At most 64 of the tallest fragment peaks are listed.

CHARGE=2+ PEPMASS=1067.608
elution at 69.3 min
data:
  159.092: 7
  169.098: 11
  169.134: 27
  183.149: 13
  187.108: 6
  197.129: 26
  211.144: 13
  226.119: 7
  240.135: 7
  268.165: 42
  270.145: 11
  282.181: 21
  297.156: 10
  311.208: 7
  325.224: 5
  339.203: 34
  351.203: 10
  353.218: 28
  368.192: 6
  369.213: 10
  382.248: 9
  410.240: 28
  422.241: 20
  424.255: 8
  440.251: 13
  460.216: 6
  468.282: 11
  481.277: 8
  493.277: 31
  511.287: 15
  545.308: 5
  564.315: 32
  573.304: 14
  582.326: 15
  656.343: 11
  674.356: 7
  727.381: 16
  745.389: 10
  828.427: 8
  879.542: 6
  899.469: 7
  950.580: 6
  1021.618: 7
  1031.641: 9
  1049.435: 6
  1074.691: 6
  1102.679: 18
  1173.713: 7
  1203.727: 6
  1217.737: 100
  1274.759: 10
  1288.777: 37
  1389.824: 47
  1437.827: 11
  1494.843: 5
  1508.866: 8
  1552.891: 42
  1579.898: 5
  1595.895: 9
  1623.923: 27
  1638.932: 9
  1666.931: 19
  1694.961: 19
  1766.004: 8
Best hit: TAPVAAAYTAPVAARLAAPIAAP, confident, 99%
Elemental formula: C98H160N26O27
Calculated mass: 2133.1946 Da
Backbone bonds with an ion: 14 of 22
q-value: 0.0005
Observed mass: 2133.201 Da
Order not shown by the fragments: T1-P3, P11-V12, R15-A17, P19-A21, A22-P23
Ions assigned: 187.11 y2, 468.28 y5, 879.54 y9, 950.58 y10, 1021.62 y11, 1217.74 y13, 1288.78 y14, 1389.82 y15, 1552.89 y16, 1623.92 y17, 1694.96 y18, 1766.00 y19, 270.15 b3, 369.21 b4, 440.25 b5, 511.29 b6, 582.33 b7, 745.39 b8, 1595.90 b17, 1666.93 b18, 169.10 y2-H2O, 240.14 y3-H2O, 353.22 y4-H2O, 351.20 b4-H2O, 422.24 b5-H2O, 493.28 b6-H2O, 564.32 b7-H2O, 727.38 b8-H2O, 828.43 b9-H2O, 899.47 b10-H2O, 1638.93 a18, 169.13 internal PV-CO, 183.15 internal PI-CO, 197.13 internal PV, 211.14 internal PI, 268.17 internal APV, 282.18 internal API, 339.20 internal APVA, 410.24 internal PVAAA, 573.30 internal PVAAAY

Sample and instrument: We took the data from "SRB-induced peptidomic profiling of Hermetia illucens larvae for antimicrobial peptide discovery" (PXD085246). Species: Hermetia illucens. Was there a digestion step? No, the peptides were measured without protease treatment. Fragment spectra were generated by HCD and measured on Q Exactive HF-X.